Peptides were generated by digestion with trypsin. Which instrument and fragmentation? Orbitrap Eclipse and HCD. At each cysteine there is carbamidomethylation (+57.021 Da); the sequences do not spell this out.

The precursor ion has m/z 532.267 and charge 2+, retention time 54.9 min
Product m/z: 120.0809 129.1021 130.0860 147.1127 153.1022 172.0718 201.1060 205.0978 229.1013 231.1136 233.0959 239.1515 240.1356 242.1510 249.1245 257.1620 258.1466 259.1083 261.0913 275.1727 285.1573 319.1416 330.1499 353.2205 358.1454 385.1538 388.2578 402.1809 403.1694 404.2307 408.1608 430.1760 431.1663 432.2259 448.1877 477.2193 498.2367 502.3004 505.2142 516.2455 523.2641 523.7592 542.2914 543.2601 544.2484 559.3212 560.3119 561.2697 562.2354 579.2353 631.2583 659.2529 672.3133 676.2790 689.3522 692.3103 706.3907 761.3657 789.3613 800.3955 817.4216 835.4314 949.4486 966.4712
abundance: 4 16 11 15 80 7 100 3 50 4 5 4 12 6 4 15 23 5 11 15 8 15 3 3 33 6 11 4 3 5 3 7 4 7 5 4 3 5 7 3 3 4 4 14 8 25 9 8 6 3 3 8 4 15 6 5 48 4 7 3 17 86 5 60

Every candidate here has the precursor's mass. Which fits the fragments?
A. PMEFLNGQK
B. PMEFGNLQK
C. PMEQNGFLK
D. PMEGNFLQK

Pick B, PMEFGNLQK.

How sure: secure, 99%
Peak annotations:
147.1127  y(1)+
275.1727  y(2)+
388.2578  y(3)+
502.3004  y(4)+
559.3212  y(5)+
706.3907  y(6)+
835.4314  y(7)+
966.4712  y(8)+
229.1013  b(2)+
358.1454  b(3)+
505.2142  b(4)+
562.2354  b(5)+
676.2790  b(6)+
789.3613  b(7)+
129.1021  y(1)-H2O+
130.0860  y(1)-NH3+
257.1620  y(2)-H2O+
258.1466  y(2)-NH3+
542.2914  y(5)-NH3+
817.4216  y(7)-H2O+
949.4486  y(8)-NH3+
659.2529  b(6)-NH3+
201.1060  a(2)+
330.1499  a(3)+
477.2193  a(4)+
761.3657  a(7)+
523.2641  prec-H2O++
523.7592  prec-NH3++
172.0718  internal GN
205.0978  internal FG
233.0959  internal ME-CO
242.1510  internal LQ
261.0913  internal ME
285.1573  internal GNL
319.1416  internal FGN
408.1608  internal MEF
432.2259  internal FGNL
448.1877  internal EFGN
120.0809  immonium F